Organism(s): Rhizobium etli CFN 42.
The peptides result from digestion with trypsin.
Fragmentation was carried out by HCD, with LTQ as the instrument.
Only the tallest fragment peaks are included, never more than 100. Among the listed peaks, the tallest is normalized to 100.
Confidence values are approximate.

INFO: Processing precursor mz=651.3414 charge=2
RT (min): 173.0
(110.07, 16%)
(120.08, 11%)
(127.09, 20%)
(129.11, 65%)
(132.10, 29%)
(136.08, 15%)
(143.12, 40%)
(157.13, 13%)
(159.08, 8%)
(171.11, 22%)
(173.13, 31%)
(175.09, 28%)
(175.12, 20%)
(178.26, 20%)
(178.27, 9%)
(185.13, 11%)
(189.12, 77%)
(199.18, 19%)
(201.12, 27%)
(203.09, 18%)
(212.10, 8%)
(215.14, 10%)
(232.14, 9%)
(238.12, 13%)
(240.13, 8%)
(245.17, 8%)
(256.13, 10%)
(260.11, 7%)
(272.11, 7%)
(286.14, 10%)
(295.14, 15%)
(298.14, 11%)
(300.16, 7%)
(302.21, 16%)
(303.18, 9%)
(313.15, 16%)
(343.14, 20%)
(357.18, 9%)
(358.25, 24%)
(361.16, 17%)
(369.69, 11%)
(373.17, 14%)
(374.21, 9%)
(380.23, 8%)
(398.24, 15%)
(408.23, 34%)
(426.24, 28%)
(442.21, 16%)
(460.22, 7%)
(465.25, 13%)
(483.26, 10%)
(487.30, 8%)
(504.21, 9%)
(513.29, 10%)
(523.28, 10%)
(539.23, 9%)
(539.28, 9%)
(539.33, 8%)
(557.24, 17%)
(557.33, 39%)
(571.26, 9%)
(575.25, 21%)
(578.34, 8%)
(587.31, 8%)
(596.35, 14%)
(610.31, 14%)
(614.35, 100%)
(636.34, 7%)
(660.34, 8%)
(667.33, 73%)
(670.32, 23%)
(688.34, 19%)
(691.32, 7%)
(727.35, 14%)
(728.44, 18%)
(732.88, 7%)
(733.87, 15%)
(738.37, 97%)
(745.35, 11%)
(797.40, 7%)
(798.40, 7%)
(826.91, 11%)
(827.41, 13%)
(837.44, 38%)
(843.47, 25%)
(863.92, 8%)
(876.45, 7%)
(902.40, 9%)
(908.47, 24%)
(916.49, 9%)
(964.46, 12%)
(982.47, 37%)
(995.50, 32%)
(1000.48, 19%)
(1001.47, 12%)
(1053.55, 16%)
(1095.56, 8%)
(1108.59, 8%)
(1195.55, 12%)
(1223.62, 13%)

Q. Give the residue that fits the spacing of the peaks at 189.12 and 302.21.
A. The match is leucine or isoleucine (L/I): gap 113.09, residue mass 113.08.

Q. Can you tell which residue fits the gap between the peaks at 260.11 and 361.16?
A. The residue mass of threonine (T) is 101.05, which matches the gap of 101.05.

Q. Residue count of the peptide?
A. It contains 14 residues.

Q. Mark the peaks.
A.
132.10	y(1)
189.12	y(2)
302.21	y(3)
557.33	y(6)
614.35	y(7)
203.09	b(2)
260.11	b(3)
361.16	b(4)
460.22	b(5)
575.25	b(6)
688.34	b(7)
745.35	b(8)
1000.48	b(11)
171.11	y(2)-H2O
539.33	y(6)-H2O
596.35	y(7)-H2O
343.14	b(4)-H2O
442.21	b(5)-H2O
557.24	b(6)-H2O
670.32	b(7)-H2O
727.35	b(8)-H2O
982.47	b(11)-H2O
1095.56	b(12)-H2O
175.09	a(2)
660.34	a(7)
212.10	internal GPG
238.12	internal PGT-H2O
256.13	internal PGT
286.14	internal DIG
313.15	internal GPGT
373.17	internal GTVD
426.24	internal PGTLG

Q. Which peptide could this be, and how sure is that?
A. {"AMGTVDIGPGTLGL": "high"}

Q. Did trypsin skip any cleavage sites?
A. Count: 0.

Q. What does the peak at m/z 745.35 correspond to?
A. The ion b(8) accounts for m/z 745.35: the first 8 residues (AMGTVDIG), charge 1+.

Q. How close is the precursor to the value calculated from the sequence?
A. The theoretical m/z is 651.3421, which gives an error of -1.1 ppm.

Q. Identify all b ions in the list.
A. b2, b3, b4, b5, b6, b7, b8 and b11.